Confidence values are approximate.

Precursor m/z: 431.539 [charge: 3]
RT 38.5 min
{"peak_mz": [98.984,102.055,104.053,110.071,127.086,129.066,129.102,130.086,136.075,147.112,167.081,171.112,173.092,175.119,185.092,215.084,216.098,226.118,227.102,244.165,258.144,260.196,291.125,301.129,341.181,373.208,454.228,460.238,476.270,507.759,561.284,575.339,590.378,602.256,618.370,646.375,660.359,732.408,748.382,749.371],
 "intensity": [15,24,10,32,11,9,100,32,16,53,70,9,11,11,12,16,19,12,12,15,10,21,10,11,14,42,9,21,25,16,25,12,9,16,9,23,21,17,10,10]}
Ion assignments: y1 147.112; y3 373.208; y4 460.238; y5 561.284; y6 660.359; y1-H2O 129.102; y1-NH3 130.086; y2-H2O 258.144; y9-H2O 2+ 507.759; a1 102.055; imm(M) 104.053
Candidates, best first:
  EMEDKVTSPEK - confident, 99%
Theoretical neutral mass: 1291.5966 Da
Explained intensity: 43%
Bond coverage: 5 of 10
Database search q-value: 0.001

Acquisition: Species in the dataset: Macaca mulatta and Rattus norvegicus. Sample details: material: dorsolateral prefrontal cortex; time: 25.3 years of age; age group: aged; extract: heat-stable fraction, total lysate (unenriched). The digest was prepared with trypsin. Note that the instrument was Q Exactive.